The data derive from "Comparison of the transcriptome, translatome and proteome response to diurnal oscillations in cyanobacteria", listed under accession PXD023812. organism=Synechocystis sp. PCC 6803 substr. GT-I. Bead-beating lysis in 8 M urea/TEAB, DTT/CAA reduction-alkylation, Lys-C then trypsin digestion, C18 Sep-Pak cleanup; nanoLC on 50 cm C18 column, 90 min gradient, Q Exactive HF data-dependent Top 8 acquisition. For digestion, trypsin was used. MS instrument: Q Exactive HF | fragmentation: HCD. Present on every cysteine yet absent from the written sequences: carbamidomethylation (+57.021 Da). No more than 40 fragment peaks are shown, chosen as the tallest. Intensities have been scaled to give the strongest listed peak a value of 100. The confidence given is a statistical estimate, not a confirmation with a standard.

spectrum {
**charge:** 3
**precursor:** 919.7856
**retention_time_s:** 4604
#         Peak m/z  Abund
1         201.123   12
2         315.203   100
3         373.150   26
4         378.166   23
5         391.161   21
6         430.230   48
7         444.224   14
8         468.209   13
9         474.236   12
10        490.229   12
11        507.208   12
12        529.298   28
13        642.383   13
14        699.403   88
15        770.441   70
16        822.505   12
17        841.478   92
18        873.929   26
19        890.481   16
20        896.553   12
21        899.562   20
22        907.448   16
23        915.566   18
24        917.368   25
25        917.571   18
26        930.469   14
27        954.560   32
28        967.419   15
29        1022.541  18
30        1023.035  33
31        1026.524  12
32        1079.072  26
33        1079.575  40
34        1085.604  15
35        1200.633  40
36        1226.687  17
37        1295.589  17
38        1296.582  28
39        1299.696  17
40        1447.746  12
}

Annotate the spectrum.
  315.203 y3
  430.230 y4
  529.298 y5
  642.383 y6
  699.403 y7
  770.441 y8
  841.478 y9
  954.560 y10
  1085.604 y11
  1200.633 y12
  1299.696 y13
  391.161 b3
  490.229 b4
  1295.589 b12
  201.123 y2-NH3
  373.150 b3-H2O
  378.166 int(YVD)
  507.208 int(EYVD)

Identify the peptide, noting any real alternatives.
EFNVGYNAASLEYVDMLAAGIVDPAK [99%]

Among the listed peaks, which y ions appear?
y3, y4, y5, y6, y7, y8, y9, y10, y11, y12 and y13.